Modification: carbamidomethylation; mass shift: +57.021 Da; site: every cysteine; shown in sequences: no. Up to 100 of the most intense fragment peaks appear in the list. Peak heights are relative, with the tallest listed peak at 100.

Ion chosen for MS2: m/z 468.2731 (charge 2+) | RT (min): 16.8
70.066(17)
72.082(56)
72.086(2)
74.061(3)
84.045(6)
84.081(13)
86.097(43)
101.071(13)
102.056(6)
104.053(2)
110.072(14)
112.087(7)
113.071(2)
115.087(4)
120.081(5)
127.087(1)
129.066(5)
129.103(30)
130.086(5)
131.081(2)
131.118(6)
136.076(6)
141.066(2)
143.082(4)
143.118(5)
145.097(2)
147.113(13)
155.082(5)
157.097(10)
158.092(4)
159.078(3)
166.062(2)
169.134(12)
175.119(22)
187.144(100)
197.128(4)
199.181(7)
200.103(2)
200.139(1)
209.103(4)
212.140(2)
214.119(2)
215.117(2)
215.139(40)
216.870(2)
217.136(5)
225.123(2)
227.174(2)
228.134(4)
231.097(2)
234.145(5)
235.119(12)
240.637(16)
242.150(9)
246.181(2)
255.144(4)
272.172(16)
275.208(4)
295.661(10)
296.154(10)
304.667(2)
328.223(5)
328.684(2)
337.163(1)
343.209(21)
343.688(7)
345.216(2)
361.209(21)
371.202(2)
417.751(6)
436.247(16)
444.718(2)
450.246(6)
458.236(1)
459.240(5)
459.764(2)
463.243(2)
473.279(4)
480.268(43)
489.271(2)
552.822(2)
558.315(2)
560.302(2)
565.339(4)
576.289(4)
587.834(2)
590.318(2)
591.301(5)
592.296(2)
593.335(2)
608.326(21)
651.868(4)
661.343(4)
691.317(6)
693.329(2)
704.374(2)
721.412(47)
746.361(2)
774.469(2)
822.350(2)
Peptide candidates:
1) TILQHAPR (99%)
Modifications: none | Calculated mass: 934.5348 Da | Precursor mass error: -3.4 ppm | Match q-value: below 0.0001 | From protein: Methyltransferase FkbM domain-containing protein (FRAAL6433, Q0RBX4) | Location: 55-62 | Species: Frankia alni | Precursor neutral mass: 934.532 Da
Assignments:
70.07,P immonium
74.06,a1
84.05,Q-NH3 immonium
86.10,L/I immonium
101.07,Q immonium
110.07,H immonium
112.09,R-NH3 immonium
158.09,y1-NH3
175.12,y1
187.14,a2
197.13,b2-H2O
199.18,internal-IL-CO
209.10,internal-HA
215.14,b2
227.17,internal-IL
240.64,y4++
242.15,internal-LQ
255.14,y2-NH3
272.17,y2
296.15,y5-NH3++
304.67,y5++
328.22,b3
337.16,internal-QHA
343.21,y3
361.21,y6++
417.75,y7++
450.25,internal-LQHA
459.76,precursor-NH3++
463.24,y4-NH3
480.27,y4
591.30,y5-NH3
593.34,b5
608.33,y5
721.41,y6

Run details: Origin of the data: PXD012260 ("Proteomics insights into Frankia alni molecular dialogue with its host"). Origin (species): Frankia alni ACN14a. Protease used: trypsin. MS used: Q Exactive.